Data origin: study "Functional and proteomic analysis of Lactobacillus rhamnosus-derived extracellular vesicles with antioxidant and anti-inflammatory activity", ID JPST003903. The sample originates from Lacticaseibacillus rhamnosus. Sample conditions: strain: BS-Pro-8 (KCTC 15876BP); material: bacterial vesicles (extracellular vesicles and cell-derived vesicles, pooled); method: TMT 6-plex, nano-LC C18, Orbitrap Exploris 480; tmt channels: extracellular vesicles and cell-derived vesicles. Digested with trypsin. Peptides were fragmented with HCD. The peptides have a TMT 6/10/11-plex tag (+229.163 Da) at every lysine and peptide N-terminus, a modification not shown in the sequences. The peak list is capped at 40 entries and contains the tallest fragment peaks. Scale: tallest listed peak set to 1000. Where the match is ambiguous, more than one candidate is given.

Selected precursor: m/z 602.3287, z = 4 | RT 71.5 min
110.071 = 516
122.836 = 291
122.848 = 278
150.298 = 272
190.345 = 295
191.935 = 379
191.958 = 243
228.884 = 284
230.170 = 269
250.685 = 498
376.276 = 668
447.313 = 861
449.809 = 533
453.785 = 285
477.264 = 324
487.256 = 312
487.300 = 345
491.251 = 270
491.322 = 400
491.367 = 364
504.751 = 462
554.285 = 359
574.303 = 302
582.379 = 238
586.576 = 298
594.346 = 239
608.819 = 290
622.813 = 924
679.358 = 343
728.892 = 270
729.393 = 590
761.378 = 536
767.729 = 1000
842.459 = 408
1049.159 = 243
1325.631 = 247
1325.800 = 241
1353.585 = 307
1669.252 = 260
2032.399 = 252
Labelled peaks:
* 376.276 = y1
* 447.313 = y2
* 594.346 = y3
* 574.303 = b4
* 504.751 = b8++
* 554.285 = b9++
* 622.813 = b10++
* 679.358 = b11++
* 728.892 = b12++
* 842.459 = b14++
* 110.071 = immonium H
* 230.170 = whole tag
Leading candidate: DTGAPAEHVHIVLNEM[+15.9949]AK
Conf.: high
Close rivals: none close
Formula: C99[13C]8H174N26[15N]2O32S
Precursor error: +3.2 ppm
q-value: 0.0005
Observed mass: 2405.286 Da
Residues whose order the peaks leave open: D1-A4, P5-H8, L13-N14